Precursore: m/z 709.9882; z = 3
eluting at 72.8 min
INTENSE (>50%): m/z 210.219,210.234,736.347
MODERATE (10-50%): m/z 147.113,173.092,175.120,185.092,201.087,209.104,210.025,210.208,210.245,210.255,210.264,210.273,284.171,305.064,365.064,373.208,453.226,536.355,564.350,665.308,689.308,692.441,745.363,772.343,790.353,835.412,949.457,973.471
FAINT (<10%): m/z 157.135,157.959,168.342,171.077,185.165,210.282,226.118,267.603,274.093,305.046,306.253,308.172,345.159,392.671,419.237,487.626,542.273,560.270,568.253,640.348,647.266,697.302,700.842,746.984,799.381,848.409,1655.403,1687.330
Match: HAVSFM[Oxidation]TC[Carbamidomethyl]TQNVAPDMFR
Chance of being right: 99%
Modifications: oxidation on M6 and carbamidomethylation on C8; Chemical formula: C90H138N26O28S3; Calculated monoisotopic mass: 2126.9336 Da; Bonds covered: 12 of 17; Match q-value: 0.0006; Observed mass: 2126.943 Da; Order not fixed by the main ion series: H1-A2, S4-F5, C8-Q10, M16-F17
Ions assigned:
175.120 → y1+
209.104 → b2+
308.172 → b3+
345.159 → b6++
453.226 → y3+
542.273 → b5+
568.253 → y4+
647.266 → b11++
665.308 → y5+
689.308 → b6+
736.347 → y6+
772.343 → b7-H2O+
790.353 → b7+
835.412 → y7+
949.457 → y8+

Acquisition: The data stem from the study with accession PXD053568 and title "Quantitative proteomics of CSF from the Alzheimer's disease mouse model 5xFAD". Organism of origin: Mus musculus. Recorded for this sample: material: cerebrospinal fluid. The proteins were cleaved with trypsin. Instrument: Q Exactive HF (fragmentation by HCD).